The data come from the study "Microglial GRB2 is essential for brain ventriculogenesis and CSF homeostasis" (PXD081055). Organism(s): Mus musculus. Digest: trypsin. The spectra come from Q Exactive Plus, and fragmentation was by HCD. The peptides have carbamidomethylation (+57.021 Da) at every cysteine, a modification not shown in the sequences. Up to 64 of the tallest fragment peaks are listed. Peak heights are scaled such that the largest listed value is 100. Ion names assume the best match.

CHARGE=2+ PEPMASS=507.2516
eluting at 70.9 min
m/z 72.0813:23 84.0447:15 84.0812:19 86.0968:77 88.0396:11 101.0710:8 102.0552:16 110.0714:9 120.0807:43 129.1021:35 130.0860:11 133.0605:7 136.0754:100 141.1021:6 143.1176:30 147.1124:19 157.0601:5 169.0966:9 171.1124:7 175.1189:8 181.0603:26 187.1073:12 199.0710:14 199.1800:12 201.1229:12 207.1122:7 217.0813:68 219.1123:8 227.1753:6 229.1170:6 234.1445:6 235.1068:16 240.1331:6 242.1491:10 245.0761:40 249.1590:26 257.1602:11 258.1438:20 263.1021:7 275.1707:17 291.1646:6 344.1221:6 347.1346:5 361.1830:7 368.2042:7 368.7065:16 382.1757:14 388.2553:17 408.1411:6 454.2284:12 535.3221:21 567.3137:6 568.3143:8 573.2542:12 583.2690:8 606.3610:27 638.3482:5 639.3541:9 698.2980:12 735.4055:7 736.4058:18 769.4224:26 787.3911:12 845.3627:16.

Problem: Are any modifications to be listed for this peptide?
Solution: No, none.

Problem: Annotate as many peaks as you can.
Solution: 147.1124 -> y1 +K; 275.1707 -> y2 +Q; 388.2553 -> y3 +L; 535.3221 -> y4 +F; 606.3610 -> y5 +A; 769.4224 -> y6 +Y; 245.0761 -> b2 +DE; 408.1411 -> b3 +Y; 129.1021 -> y1-H2O; 130.0860 -> y1-NH3; 257.1602 -> y2-H2O; 258.1438 -> y2-NH3; 88.0396 -> a1; 217.0813 -> a2; 207.1122 -> int YA-CO; 219.1123 -> int AF; 235.1068 -> int YA; 242.1491 -> int LQ; 382.1757 -> int YAF; 84.0447 -> imm. E-H2O; 84.0812 -> imm. K-NH3; 86.0968 -> imm. L/I; 101.0710 -> imm. Q; 102.0552 -> imm. E; 120.0807 -> imm. F; 136.0754 -> imm. Y

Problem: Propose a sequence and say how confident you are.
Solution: {"DEYAFLQK": "very high, 99%"}
Looks chimeric with: GLFDEYGSK, 2+, precursor 508.24. Ions: 171.1124 -> b2; 234.1445 -> y2; 291.1646 -> y3; 454.2284 -> y4; 583.2690 -> y5; 698.2980 -> y6; 845.3627 -> y7